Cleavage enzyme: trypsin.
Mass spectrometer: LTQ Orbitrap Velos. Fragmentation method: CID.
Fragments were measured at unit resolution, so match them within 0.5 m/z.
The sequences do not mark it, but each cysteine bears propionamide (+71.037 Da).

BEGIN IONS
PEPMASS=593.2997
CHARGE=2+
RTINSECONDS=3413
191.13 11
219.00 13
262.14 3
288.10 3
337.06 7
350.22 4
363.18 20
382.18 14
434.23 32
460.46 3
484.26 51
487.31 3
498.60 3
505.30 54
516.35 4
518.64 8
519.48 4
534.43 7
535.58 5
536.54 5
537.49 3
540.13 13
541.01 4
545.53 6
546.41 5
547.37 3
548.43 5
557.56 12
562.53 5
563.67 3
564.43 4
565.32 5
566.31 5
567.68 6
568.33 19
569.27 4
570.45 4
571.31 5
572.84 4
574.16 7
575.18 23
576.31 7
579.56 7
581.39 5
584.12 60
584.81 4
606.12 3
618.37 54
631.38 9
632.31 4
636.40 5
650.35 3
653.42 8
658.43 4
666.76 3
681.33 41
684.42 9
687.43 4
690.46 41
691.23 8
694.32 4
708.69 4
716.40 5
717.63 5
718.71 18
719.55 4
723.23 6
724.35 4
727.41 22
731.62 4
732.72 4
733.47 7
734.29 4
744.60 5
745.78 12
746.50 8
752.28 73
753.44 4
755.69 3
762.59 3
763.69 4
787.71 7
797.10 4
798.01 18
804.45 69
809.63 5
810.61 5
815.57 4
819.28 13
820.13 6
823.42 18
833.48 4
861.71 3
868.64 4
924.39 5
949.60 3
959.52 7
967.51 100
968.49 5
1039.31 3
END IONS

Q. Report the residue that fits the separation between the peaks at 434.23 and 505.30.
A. Measured gap 71.07 versus residue mass 71.04: a match to alanine (A).

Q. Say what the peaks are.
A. 191.13: a2, 219.00: b2, 262.14: y2, 363.18: y3, 382.18: b3, 434.23: y4, 484.26: y8++, 487.31: y5-H2O, 505.30: y5, 568.33: b4, 569.27: b4 13C, 584.12: parent-H2O++, 618.37: y6, 681.33: b5, 752.28: b6, 753.44: b6 13C, 804.45: y7, 823.42: b7, 924.39: b8, 967.51: y8, 968.49: y8 13C

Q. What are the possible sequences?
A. AFYWLAATDK (very high, 99%)

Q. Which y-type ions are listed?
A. y2, y3, y4, y5, y6, y7 and y8.

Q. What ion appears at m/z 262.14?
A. m/z 262.14 corresponds to y2, i.e. the last 2 residues (DK), charge 1+.

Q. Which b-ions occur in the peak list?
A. b2, b3, b4, b5, b6, b7 and b8.

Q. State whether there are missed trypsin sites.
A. No, none.